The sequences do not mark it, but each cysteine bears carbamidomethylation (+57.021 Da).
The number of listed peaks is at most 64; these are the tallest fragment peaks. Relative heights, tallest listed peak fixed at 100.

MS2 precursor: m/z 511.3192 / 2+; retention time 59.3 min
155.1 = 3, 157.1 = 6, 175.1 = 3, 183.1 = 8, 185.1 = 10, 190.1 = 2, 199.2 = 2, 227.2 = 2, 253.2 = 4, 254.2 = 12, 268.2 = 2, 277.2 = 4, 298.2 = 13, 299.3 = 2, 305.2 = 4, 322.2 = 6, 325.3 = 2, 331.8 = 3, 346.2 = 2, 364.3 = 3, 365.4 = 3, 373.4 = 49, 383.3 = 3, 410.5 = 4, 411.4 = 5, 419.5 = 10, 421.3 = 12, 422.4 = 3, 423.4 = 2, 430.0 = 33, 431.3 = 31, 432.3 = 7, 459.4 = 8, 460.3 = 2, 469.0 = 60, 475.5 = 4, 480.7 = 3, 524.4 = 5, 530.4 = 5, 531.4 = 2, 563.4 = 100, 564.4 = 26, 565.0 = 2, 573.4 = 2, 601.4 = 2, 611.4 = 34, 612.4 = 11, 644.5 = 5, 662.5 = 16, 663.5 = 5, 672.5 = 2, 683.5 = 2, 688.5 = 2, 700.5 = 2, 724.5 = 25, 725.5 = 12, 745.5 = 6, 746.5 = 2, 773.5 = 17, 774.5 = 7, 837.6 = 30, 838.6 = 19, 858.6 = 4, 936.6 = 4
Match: ALLLSTYIK
Conf.: fairly confident
Modified residues: none
Precursor error: +1.9 ppm
Matched intensity: 26%
Cleavages seen: 4 of 8
Observed mass: 1020.624 Da
Order not shown by the fragments: A1-L2, T6-K9
Explained peaks: 611.4: y5; 837.6: y7; 724.5: y6; 838.6: y7 13C; 298.2: b3; 725.5: y6 13C; 612.4: y5 13C; 185.1: b2; 419.5: y7^2; 157.1: a2; 524.4: y4; 411.4: b4

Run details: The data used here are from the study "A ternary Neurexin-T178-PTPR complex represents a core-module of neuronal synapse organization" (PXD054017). The study covers Mus musculus and Rattus norvegicus. The sample: material: brain membrane fraction; treatment: affinity purification with anti-XKR6; method: Orbitrap Elite, CID top10. Peptides were produced with trypsin as the protease. Fragmentation | CID. Expect fragment mass errors of up to 0.5 m/z.